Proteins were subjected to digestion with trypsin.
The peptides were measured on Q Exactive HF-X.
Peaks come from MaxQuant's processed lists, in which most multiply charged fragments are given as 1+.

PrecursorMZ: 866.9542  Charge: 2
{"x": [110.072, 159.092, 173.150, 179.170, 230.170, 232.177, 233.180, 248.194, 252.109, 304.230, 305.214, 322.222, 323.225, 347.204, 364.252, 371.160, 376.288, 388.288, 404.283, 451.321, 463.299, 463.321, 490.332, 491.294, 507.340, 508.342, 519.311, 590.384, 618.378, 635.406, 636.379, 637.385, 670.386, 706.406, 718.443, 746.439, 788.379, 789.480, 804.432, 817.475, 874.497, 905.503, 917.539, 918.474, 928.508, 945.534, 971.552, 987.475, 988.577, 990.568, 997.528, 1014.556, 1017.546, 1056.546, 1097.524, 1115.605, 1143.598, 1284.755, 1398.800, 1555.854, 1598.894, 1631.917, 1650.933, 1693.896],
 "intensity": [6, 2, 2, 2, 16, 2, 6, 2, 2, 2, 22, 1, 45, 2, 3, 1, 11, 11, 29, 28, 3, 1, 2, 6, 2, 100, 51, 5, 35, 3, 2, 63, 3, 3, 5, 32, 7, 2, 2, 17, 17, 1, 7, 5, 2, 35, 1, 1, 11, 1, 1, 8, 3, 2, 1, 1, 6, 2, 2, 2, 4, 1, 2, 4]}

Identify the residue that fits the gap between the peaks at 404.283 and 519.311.
The peaks are 115.028 apart, matching aspartate (D) with residue mass 115.027.

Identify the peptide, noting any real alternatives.
[TMTpro]-VDVQAGAC[Trioxidation]EGK[TMTpro]
Estimated confidence: strong, 90%

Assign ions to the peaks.
508.342 y2 | 637.385 y3 | 519.311 b2 | 945.534 b7 | 618.378 b3 | 746.439 b4 | 404.283 b1 | 451.321 y1 | 305.214 whole tag | 817.475 b5 | 874.497 b6 | 376.288 a1 | 788.379 y4 | 917.539 a7 | 718.443 a4 | 590.384 a3 | 928.508 b7-NH3 | 789.480 a5 | 490.332 y2-H2O | 987.475 y7 | 1097.524 y8-H2O

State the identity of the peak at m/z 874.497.
The annotation at m/z 874.497 is b6, which stands for the first 6 residues (VDVQAG), charge 1+.

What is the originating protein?
Complement C4-A (C4A, P0C0L4), residues 560 to 570 (not unique: other genes encoding it, 1).